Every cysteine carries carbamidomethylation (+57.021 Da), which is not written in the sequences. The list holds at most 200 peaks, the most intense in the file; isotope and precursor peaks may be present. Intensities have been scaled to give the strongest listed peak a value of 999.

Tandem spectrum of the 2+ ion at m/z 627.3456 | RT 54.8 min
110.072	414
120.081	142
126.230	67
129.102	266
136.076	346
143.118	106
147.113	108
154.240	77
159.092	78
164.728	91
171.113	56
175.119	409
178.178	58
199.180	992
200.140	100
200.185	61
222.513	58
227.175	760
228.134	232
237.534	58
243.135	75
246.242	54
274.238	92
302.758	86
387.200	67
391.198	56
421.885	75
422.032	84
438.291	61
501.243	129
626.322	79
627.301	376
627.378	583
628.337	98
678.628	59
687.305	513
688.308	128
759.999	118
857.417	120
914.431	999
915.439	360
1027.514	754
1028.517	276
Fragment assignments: 175.119 is y1, 387.200 is y3, 501.243 is y4, 687.305 is y6, 857.417 is y8, 914.431 is y9, 1027.514 is y10, 227.175 is b2, 199.180 is a2, 143.118 is internal-LG-CO, 171.113 is internal-LG, 228.134 is internal-LGG, 200.185 is a2 isotope, 688.308 is y6 isotope, 915.439 is y9 isotope, 1028.517 is y10 isotope
Shortlist:
- LLLGGLGENPDR	0.99
PTMs: none
Molecular formula: C54H92N16O18
Calculated monoisotopic mass: 1252.6776 Da
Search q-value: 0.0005
Neutral mass: 1252.677 Da

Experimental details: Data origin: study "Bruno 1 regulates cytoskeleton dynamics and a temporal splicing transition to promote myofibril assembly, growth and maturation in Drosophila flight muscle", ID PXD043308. Organism of origin: Drosophila melanogaster. The sample: material: flight muscle. Proteins were cut into peptides with trypsin. Instrument = Q Exactive HF; fragmentation = HCD.